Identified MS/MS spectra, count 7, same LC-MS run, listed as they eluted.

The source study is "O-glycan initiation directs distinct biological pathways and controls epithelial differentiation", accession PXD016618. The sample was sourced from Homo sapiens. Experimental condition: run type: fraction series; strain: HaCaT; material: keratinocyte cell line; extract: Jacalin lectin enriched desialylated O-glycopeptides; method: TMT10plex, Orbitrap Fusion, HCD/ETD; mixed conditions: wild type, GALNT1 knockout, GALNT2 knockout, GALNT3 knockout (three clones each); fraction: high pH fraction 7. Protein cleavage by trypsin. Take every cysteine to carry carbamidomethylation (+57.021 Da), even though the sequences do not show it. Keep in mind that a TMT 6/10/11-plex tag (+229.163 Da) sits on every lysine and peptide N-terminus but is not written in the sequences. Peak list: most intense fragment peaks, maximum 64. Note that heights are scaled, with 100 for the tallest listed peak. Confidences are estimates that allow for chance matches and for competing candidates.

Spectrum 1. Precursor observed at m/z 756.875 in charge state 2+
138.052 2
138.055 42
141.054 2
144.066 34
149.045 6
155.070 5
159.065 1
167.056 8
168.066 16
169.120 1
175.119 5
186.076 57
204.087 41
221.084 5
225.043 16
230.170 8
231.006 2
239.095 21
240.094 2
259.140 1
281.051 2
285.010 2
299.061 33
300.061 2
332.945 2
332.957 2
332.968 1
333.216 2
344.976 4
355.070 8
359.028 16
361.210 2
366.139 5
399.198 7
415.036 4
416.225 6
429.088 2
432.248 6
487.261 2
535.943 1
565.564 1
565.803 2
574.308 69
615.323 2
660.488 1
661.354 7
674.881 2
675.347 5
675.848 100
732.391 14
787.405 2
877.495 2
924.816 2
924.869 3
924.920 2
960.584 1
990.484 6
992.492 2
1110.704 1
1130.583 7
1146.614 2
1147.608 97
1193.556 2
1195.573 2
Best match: MATQAPGSR, carrying O-linked sugar of composition HexNAc1Hex1 (+365.132 Da) at an undetermined site (prob. 90%)
Peak identities:
138.052 2 unassigned
138.055 42 HexNAc fragment
141.054 2 unassigned
144.066 34 HexNAc fragment
149.045 6 unassigned
155.070 5 unassigned
159.065 1 unassigned
167.056 8 unassigned
168.066 16 HexNAc-2H2O
169.120 1 unassigned
175.119 5 y1
186.076 57 HexNAc-H2O
204.087 41 HexNAc
221.084 5 unassigned
225.043 16 unassigned
230.170 8 tag ion
231.006 2 unassigned
239.095 21 unassigned
240.094 2 unassigned
259.140 1 unassigned
281.051 2 unassigned
285.010 2 unassigned
299.061 33 unassigned
300.061 2 unassigned
332.945 2 unassigned
332.957 2 unassigned
332.968 1 unassigned
333.216 2 a1
344.976 4 unassigned
355.070 8 unassigned
359.028 16 unassigned
361.210 2 b1
366.139 5 HexHexNAc
399.198 7 y4-NH3
415.036 4 unassigned
416.225 6 y4
429.088 2 unassigned
432.248 6 b2
487.261 2 y5
535.943 1 unassigned
565.564 1 unassigned
565.803 2 unassigned
574.308 69 Y0²⁺
615.323 2 y6
660.488 1 unassigned
661.354 7 b4
674.881 2 unassigned
675.347 5 unassigned
675.848 100 Y1²⁺
732.391 14 b5
787.405 2 y8
877.495 2 unassigned
924.816 2 unassigned
924.869 3 unassigned
924.920 2 unassigned
960.584 1 unassigned
990.484 6 unassigned
992.492 2 unassigned
1110.704 1 unassigned
1130.583 7 unassigned
1146.614 2 unassigned
1147.608 97 Y0
1193.556 2 unassigned
1195.573 2 unassigned

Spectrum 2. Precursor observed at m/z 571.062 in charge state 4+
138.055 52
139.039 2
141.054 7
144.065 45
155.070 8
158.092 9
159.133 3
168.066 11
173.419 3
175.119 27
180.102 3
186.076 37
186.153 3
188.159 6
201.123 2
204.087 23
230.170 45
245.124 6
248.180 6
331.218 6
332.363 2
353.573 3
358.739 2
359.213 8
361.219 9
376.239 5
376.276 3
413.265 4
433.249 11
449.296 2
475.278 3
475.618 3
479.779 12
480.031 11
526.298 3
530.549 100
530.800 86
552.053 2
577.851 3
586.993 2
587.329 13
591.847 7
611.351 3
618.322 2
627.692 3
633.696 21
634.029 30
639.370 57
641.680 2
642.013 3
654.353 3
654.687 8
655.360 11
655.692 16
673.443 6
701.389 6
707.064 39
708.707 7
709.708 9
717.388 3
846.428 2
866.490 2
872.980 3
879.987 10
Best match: EKPTREVQEVSR and O-linked sugar of composition HexNAc1Hex1 (+365.132 Da), position not fixed by the fragments (prob. 90%)
Peak identities:
138.055 52 HexNAc fragment
139.039 2 unassigned
141.054 7 unassigned
144.065 45 HexNAc fragment
155.070 8 unassigned
158.092 9 y1-NH3
159.133 3 unassigned
168.066 11 HexNAc-2H2O
173.419 3 unassigned
175.119 27 y1
180.102 3 unassigned
186.076 37 HexNAc-H2O
186.153 3 unassigned
188.159 6 unassigned
201.123 2 unassigned
204.087 23 HexNAc
230.170 45 tag ion
245.124 6 y2-NH3
248.180 6 unassigned
331.218 6 a1
332.363 2 unassigned
353.573 3 unassigned
358.739 2 b2²⁺
359.213 8 b1
361.219 9 y3
376.239 5 unassigned
376.276 3 unassigned
413.265 4 unassigned
433.249 11 unassigned
449.296 2 unassigned
475.278 3 unassigned
475.618 3 unassigned
479.779 12 Y0⁴⁺
480.031 11 Y0⁴⁺ 13C
526.298 3 unassigned
530.549 100 Y1⁴⁺
530.800 86 Y1⁴⁺ 13C
552.053 2 unassigned
577.851 3 unassigned
586.993 2 unassigned
587.329 13 unassigned
591.847 7 b6-NH3²⁺
611.351 3 unassigned
618.322 2 y5
627.692 3 unassigned
633.696 21 unassigned
634.029 30 unassigned
639.370 57 Y0³⁺
641.680 2 unassigned
642.013 3 unassigned
654.353 3 unassigned
654.687 8 unassigned
655.360 11 unassigned
655.692 16 unassigned
673.443 6 unassigned
701.389 6 unassigned
707.064 39 Y1³⁺
708.707 7 unassigned
709.708 9 unassigned
717.388 3 y6
846.428 2 y7
866.490 2 unassigned
872.980 3 unassigned
879.987 10 unassigned

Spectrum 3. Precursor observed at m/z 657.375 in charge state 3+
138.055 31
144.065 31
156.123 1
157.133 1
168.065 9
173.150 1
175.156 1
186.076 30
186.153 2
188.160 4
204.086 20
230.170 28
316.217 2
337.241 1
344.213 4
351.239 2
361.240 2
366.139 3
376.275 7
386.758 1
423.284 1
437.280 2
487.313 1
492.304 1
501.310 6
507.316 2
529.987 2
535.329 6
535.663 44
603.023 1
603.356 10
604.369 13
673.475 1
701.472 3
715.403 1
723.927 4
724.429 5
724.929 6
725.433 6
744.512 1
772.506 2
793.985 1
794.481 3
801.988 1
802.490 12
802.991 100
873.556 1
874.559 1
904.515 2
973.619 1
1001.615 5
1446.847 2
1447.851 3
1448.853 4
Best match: NKAT(+365.13)QPMK (prob. 90%)
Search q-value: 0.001 | From protein: Inactive C-alpha-formylglycine-generating enzyme 2 (SUMF2, Q8NBJ7)
Peak identities:
138.055 31 HexNAc fragment
144.065 31 HexNAc fragment
156.123 1 unassigned
157.133 1 unassigned
168.065 9 HexNAc-2H2O
173.150 1 unassigned
175.156 1 unassigned
186.076 30 HexNAc-H2O
186.153 2 unassigned
188.160 4 unassigned
204.086 20 HexNAc
230.170 28 tag ion
316.217 2 a1
337.241 1 unassigned
344.213 4 b1
351.239 2 b2²⁺
361.240 2 unassigned
366.139 3 HexHexNAc
376.275 7 y1
386.758 1 b3²⁺
423.284 1 unassigned
437.280 2 b4²⁺
487.313 1 unassigned
492.304 1 b5-H2O²⁺
501.310 6 b5²⁺
507.316 2 y2
529.987 2 unassigned
535.329 6 unassigned
535.663 44 Y0³⁺
603.023 1 unassigned
603.356 10 Y1³⁺
604.369 13 y3
673.475 1 a2
701.472 3 b2
715.403 1 y4-NH3
723.927 4 unassigned
724.429 5 unassigned
724.929 6 unassigned
725.433 6 unassigned
744.512 1 a3
772.506 2 b3
793.985 1 unassigned
794.481 3 unassigned
801.988 1 unassigned
802.490 12 unassigned
802.991 100 Y0²⁺
873.556 1 b4
874.559 1 b4 13C
904.515 2 y6
973.619 1 a5
1001.615 5 b5
1446.847 2 unassigned
1447.851 3 unassigned
1448.853 4 unassigned

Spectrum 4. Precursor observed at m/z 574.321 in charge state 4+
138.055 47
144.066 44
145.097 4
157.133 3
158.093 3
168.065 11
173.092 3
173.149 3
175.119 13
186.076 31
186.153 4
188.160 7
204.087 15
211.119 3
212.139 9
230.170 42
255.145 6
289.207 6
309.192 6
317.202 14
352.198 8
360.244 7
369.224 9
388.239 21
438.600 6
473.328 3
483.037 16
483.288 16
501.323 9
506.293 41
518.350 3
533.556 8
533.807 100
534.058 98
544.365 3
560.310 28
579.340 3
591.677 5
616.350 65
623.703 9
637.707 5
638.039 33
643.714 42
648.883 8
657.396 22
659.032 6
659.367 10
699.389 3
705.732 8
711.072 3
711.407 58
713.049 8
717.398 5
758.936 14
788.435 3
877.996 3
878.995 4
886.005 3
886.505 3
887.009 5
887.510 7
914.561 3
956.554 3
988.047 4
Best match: SALDTAARSTKPPR plus O-linked sugar of composition HexNAc1Hex1 (+365.132 Da), site not determined (prob. 90%)
Peak identities:
138.055 47 HexNAc fragment
144.066 44 HexNAc fragment
145.097 4 internal TA-CO
157.133 3 unassigned
158.093 3 y1-NH3
168.065 11 HexNAc-2H2O
173.092 3 internal TA
173.149 3 unassigned
175.119 13 y1
186.076 31 HexNAc-H2O
186.153 4 unassigned
188.160 7 unassigned
204.087 15 HexNAc
211.119 3 unassigned
212.139 9 unassigned
230.170 42 tag ion
255.145 6 y2-NH3
289.207 6 a1
309.192 6 unassigned
317.202 14 b1
352.198 8 y3-NH3
360.244 7 a2
369.224 9 y3
388.239 21 b2
438.600 6 y10³⁺
473.328 3 a3
483.037 16 Y0⁴⁺
483.288 16 Y0⁴⁺ 13C
501.323 9 b3
506.293 41 unassigned
518.350 3 unassigned
533.556 8 unassigned
533.807 100 Y1⁴⁺
534.058 98 Y1⁴⁺ 13C
544.365 3 unassigned
560.310 28 unassigned
579.340 3 unassigned
591.677 5 unassigned
616.350 65 b4
623.703 9 unassigned
637.707 5 unassigned
638.039 33 unassigned
643.714 42 Y0³⁺
648.883 8 y10-NH3²⁺
657.396 22 y10²⁺
659.032 6 unassigned
659.367 10 unassigned
699.389 3 b5-H2O
705.732 8 unassigned
711.072 3 unassigned
711.407 58 Y1³⁺
713.049 8 unassigned
717.398 5 b5
758.936 14 unassigned
788.435 3 b6
877.996 3 unassigned
878.995 4 unassigned
886.005 3 unassigned
886.505 3 unassigned
887.009 5 unassigned
887.510 7 unassigned
914.561 3 y6
956.554 3 unassigned
988.047 4 unassigned

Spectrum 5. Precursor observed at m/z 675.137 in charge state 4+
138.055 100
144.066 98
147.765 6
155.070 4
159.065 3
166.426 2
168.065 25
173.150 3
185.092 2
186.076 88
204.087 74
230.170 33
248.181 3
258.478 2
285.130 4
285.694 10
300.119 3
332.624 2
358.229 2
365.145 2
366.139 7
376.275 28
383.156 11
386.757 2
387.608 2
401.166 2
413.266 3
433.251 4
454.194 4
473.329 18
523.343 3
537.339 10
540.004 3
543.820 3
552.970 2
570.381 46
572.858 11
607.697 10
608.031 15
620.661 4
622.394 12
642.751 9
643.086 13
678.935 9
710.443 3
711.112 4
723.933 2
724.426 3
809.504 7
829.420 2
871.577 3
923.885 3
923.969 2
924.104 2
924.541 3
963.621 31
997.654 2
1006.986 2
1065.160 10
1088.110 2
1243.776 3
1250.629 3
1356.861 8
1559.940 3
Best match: QKGVTTAVIPPK and O-linked sugar of composition HexNAc3Hex1 (+771.291 Da), position not fixed by the fragments (prob. 90%)
Peak identities:
138.055 100 HexNAc fragment
144.066 98 HexNAc fragment
147.765 6 unassigned
155.070 4 unassigned
159.065 3 unassigned
166.426 2 unassigned
168.065 25 HexNAc-2H2O
173.150 3 unassigned
185.092 2 unassigned
186.076 88 HexNAc-H2O
204.087 74 HexNAc
230.170 33 tag ion
248.181 3 unassigned
258.478 2 unassigned
285.130 4 unassigned
285.694 10 y3²⁺
300.119 3 unassigned
332.624 2 unassigned
358.229 2 b1
365.145 2 unassigned
366.139 7 HexHexNAc
376.275 28 y1
383.156 11 unassigned
386.757 2 b3²⁺
387.608 2 unassigned
401.166 2 unassigned
413.266 3 unassigned
433.251 4 unassigned
454.194 4 unassigned
473.329 18 y2
523.343 3 unassigned
537.339 10 b6²⁺
540.004 3 unassigned
543.820 3 unassigned
552.970 2 unassigned
570.381 46 y3
572.858 11 b7²⁺
607.697 10 unassigned
608.031 15 unassigned
620.661 4 unassigned
622.394 12 b8²⁺
642.751 9 Y0³⁺
643.086 13 Y0³⁺ 13C
678.935 9 b9²⁺
710.443 3 Y1³⁺
711.112 4 unassigned
723.933 2 unassigned
724.426 3 unassigned
809.504 7 unassigned
829.420 2 unassigned
871.577 3 b4
923.885 3 unassigned
923.969 2 unassigned
924.104 2 unassigned
924.541 3 unassigned
963.621 31 Y0²⁺
997.654 2 unassigned
1006.986 2 unassigned
1065.160 10 Y1²⁺
1088.110 2 unassigned
1243.776 3 b8
1250.629 3 unassigned
1356.861 8 b9
1559.940 3 unassigned

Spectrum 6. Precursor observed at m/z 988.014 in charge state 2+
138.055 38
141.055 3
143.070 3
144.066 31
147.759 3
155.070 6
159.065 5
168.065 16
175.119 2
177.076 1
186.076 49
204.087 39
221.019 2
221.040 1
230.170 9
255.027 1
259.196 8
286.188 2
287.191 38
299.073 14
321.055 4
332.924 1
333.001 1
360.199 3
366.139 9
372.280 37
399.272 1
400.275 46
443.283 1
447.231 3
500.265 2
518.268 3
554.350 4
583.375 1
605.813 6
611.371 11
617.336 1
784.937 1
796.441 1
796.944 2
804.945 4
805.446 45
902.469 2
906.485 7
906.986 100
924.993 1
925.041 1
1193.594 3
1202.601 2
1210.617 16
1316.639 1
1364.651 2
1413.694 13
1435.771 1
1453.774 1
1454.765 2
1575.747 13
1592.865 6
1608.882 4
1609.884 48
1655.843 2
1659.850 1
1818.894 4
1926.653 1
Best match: GLPGGPPSTVASGAGR, carrying O-linked sugar of composition HexNAc1Hex1 (+365.132 Da) at an undetermined site (prob. 90%)
Peak identities:
138.055 38 HexNAc fragment
141.055 3 unassigned
143.070 3 unassigned
144.066 31 HexNAc fragment
147.759 3 unassigned
155.070 6 unassigned
159.065 5 unassigned
168.065 16 HexNAc-2H2O
175.119 2 y1
177.076 1 unassigned
186.076 49 HexNAc-H2O
204.087 39 HexNAc
221.019 2 unassigned
221.040 1 unassigned
230.170 9 tag ion
255.027 1 unassigned
259.196 8 a1
286.188 2 unassigned
287.191 38 b1
299.073 14 unassigned
321.055 4 unassigned
332.924 1 unassigned
333.001 1 unassigned
360.199 3 y4
366.139 9 HexHexNAc
372.280 37 a2
399.272 1 unassigned
400.275 46 b2
443.283 1 unassigned
447.231 3 y5
500.265 2 y11²⁺
518.268 3 y6
554.350 4 b4
583.375 1 a5
605.813 6 y14²⁺
611.371 11 b5
617.336 1 y7
784.937 1 unassigned
796.441 1 unassigned
796.944 2 unassigned
804.945 4 unassigned
805.446 45 Y0²⁺
902.469 2 y10
906.485 7 unassigned
906.986 100 Y1²⁺
924.993 1 unassigned
925.041 1 unassigned
1193.594 3 y14-NH3
1202.601 2 unassigned
1210.617 16 y14
1316.639 1 unassigned
1364.651 2 unassigned
1413.694 13 unassigned
1435.771 1 b15
1453.774 1 unassigned
1454.765 2 unassigned
1575.747 13 unassigned
1592.865 6 unassigned
1608.882 4 unassigned
1609.884 48 Y0
1655.843 2 unassigned
1659.850 1 unassigned
1818.894 4 unassigned
1926.653 1 unassigned

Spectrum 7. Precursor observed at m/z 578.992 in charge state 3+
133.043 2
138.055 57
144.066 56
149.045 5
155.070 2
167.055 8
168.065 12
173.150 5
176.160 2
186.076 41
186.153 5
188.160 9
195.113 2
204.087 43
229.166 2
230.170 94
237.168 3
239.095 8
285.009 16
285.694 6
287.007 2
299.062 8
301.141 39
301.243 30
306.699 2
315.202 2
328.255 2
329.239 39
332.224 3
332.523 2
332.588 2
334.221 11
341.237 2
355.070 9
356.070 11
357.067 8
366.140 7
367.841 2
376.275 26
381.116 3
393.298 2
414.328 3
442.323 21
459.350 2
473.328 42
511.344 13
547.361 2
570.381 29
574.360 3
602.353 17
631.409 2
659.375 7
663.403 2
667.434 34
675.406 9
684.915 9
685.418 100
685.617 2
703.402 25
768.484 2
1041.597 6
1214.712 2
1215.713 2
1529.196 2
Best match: VLCT(+365.13)PPPK (prob. 90%)
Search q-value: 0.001 | From protein: Membrane cofactor protein (CD46, P15529)
Peak identities:
133.043 2 immonium C(cam)
138.055 57 HexNAc fragment
144.066 56 HexNAc fragment
149.045 5 unassigned
155.070 2 unassigned
167.055 8 unassigned
168.065 12 HexNAc-2H2O
173.150 5 unassigned
176.160 2 unassigned
186.076 41 HexNAc-H2O
186.153 5 unassigned
188.160 9 unassigned
195.113 2 internal PP
204.087 43 HexNAc
229.166 2 unassigned
230.170 94 tag ion
237.168 3 y2²⁺
239.095 8 unassigned
285.009 16 unassigned
285.694 6 y3²⁺
287.007 2 unassigned
299.062 8 unassigned
301.141 39 unassigned
301.243 30 a1
306.699 2 unassigned
315.202 2 unassigned
328.255 2 unassigned
329.239 39 b1
332.224 3 unassigned
332.523 2 unassigned
332.588 2 unassigned
334.221 11 y4²⁺
341.237 2 unassigned
355.070 9 unassigned
356.070 11 unassigned
357.067 8 unassigned
366.140 7 HexHexNAc
367.841 2 unassigned
376.275 26 y1
381.116 3 unassigned
393.298 2 unassigned
414.328 3 a2
442.323 21 b2
459.350 2 unassigned
473.328 42 y2
511.344 13 unassigned
547.361 2 unassigned
570.381 29 y3
574.360 3 a3
602.353 17 b3
631.409 2 unassigned
659.375 7 unassigned
663.403 2 unassigned
667.434 34 y4
675.406 9 a4
684.915 9 unassigned
685.418 100 Y0²⁺
685.617 2 unassigned
703.402 25 b4
768.484 2 y5
1041.597 6 y7
1214.712 2 unassigned
1215.713 2 unassigned
1529.196 2 unassigned